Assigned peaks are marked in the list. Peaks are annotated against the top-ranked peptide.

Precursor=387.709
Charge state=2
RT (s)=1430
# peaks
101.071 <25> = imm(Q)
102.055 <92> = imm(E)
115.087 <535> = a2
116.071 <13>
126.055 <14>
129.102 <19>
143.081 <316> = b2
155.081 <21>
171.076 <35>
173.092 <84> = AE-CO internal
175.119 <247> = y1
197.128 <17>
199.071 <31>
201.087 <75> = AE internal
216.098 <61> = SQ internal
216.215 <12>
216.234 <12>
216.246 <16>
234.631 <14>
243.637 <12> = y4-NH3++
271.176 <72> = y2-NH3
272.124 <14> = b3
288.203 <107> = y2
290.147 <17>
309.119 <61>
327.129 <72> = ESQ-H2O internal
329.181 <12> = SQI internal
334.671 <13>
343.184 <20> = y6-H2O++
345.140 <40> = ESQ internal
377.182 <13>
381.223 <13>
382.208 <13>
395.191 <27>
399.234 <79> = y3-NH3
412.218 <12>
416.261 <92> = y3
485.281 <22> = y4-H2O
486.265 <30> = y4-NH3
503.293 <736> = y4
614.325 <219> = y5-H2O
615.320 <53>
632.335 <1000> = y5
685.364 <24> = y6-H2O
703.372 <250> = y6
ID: AAESQIR
Posterior probability: 99%
Calculated mass: 773.4032 Da; Bonds covered: 6 of 6; Neutral mass: 773.403 Da

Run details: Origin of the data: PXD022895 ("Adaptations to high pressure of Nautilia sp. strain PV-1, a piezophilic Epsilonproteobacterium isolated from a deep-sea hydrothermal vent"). This one is from Nautilia sp. PV-1. Sample details: strain: PV-1; material: cells; genome: NZ_CP026530. Peptides were generated by digestion with trypsin. Instrument used: Q Exactive HF.